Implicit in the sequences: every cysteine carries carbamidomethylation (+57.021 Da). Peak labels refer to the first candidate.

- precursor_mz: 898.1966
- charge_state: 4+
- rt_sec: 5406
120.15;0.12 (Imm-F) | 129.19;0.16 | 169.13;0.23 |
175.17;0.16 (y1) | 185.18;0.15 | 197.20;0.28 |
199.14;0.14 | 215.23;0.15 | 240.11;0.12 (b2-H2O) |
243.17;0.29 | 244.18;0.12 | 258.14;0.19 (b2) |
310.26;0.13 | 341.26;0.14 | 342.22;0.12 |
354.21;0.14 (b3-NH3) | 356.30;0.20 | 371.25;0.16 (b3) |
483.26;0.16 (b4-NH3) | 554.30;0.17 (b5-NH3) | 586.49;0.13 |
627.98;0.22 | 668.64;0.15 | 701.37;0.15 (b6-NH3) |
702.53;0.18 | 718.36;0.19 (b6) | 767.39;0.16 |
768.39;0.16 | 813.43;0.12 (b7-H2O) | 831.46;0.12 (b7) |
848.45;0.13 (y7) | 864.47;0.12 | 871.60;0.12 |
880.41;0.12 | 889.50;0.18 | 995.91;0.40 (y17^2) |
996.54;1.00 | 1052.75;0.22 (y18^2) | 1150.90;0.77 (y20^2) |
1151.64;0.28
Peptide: QELEAFIEQTTPVLPASEEERDTQPTLSFQR
ID confidence: fairly confident
Molecular formula: C156H245N41O56 | Precursor mass error: -0.3 ppm | Explained intensity: 40% | Bond coverage: 9 of 30 | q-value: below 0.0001 | Stretches of unproven order: Q1-E2, E4-F6, E8-T11, P12-V13, P15-Q24, P25-Q30

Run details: The sample analysed here came from Salmonella phage SPN3US. Proteins were subjected to digestion with trypsin. The mass spectrometer was Orbitrap Fusion Lumos. Fragment masses are of low resolution, good to about 0.5 m/z.